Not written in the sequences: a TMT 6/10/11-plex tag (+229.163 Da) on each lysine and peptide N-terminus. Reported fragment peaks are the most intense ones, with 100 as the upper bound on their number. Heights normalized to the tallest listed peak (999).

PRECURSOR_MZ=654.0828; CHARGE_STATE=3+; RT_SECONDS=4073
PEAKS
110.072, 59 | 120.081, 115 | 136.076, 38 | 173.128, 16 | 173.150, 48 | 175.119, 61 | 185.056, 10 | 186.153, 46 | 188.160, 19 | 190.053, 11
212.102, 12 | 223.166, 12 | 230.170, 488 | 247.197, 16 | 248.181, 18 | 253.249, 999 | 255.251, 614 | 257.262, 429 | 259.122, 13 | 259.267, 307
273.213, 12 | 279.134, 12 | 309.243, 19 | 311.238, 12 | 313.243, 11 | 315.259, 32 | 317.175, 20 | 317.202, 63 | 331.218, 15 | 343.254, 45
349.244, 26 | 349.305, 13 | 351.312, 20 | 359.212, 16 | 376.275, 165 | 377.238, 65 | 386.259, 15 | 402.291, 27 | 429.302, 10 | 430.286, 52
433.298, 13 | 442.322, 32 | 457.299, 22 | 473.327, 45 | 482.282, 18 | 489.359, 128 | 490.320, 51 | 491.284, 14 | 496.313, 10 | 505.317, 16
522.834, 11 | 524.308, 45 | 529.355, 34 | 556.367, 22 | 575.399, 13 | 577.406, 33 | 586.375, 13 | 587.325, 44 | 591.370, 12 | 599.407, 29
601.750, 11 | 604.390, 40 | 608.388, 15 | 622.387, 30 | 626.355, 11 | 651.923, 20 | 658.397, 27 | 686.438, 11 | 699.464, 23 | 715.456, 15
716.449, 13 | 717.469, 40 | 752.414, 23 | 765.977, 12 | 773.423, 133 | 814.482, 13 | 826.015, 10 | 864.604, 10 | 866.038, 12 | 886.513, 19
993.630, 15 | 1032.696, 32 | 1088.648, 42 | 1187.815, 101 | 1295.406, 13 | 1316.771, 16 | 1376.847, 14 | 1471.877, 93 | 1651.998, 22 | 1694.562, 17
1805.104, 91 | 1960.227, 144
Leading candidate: SIVEDLKIDLK (prob. 99%)
Theoretical neutral mass: 1959.2225 Da | Error: +2.1 ppm | Matched intensity: 29% | Bonds covered: 10 of 10 | Organism: Pisum sativum
Fragment ions: 376.275: y1, 489.359: y2, 604.390: y3, 717.469: y4, 1187.815: y6, 651.923: y7^2, 716.449: y8^2, 765.977: y9^2, 317.202: b1, 430.286: b2, 529.355: b3, 658.397: b4, 773.423: b5, 886.513: b6, 622.387: b7^2, 1471.877: b9, 586.375: y3-H2O, 699.464: y4-H2O, 402.291: a2, 1960.227: p, 230.170: cleaved tag

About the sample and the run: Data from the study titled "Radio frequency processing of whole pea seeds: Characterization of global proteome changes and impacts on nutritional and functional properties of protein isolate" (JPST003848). Biological source: Lathyrus oleraceus subsp. oleraceus. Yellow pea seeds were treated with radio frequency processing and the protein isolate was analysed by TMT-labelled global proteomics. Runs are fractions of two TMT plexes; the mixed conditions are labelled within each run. Conditions of this sample: material: seed protein isolate. The proteins underwent trypsin digestion. MS/MS acquired on Q Exactive.